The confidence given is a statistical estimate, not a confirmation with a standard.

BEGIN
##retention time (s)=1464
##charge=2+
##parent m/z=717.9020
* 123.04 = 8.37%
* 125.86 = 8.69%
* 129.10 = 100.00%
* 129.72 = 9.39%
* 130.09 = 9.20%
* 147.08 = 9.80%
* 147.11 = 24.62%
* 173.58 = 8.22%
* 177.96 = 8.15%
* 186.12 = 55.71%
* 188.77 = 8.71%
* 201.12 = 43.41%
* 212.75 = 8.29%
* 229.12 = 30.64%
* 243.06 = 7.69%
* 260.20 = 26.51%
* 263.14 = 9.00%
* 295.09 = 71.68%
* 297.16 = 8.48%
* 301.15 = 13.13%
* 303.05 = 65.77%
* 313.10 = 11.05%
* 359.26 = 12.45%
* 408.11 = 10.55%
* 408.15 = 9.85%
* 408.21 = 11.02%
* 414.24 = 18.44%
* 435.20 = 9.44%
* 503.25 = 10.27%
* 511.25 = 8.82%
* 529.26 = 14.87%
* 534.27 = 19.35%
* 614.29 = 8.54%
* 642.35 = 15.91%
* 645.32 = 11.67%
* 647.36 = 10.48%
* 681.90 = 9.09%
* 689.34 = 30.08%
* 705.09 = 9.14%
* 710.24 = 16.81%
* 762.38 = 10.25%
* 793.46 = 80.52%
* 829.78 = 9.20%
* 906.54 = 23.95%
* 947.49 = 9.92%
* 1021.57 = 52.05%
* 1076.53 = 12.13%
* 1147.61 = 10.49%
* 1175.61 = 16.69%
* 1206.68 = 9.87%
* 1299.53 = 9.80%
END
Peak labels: y1 +K (147.11), y2 +L (260.20), y3 +V (359.26), y7 (793.46), y8 +L (906.54), y9 +D (1021.57), y11 +GK (1206.68), b2 +VE (229.12), b4 +GK (414.24), b5 +D (529.26), b6 +L (642.35), b9(2+) +PEH (503.25), b10 +A (1076.53), b11 +V (1175.61), y1-H2O (129.10), y1-NH3 (130.09), b5-H2O (511.25), a2 (201.12), a11 (1147.61), int(GKD) (301.15), int(PEHA) (435.20), int(PEHAV) (534.27), int(PEHAVL) (647.36)
Possible sequences:
1. VEGKDLPEHAVLK: almost certain
Modifications: none | Chemical formula: C64H107N17O20 | Precursor error: +1.1 ppm | Explained intensity: 56% | Cleavages seen: 8 of 12 | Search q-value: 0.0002 | Precursor neutral mass: 1433.789 Da | Peptide ends: one end was not made by the enzyme | Residues whose order the peaks leave open: V1-E2, G3-K4, P7-H9

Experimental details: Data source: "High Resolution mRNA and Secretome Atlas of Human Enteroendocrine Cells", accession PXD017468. The sample originates from Homo sapiens. Sample conditions: material: organoid conditioned medium; treatment: forskolin; dose: 10 µM; time: 24 h secretion after 5 days differentiation; extract: 10 kDa filtrate, endogenous peptides. The digestion used trypsin. Measured on Q Exactive HF (HCD).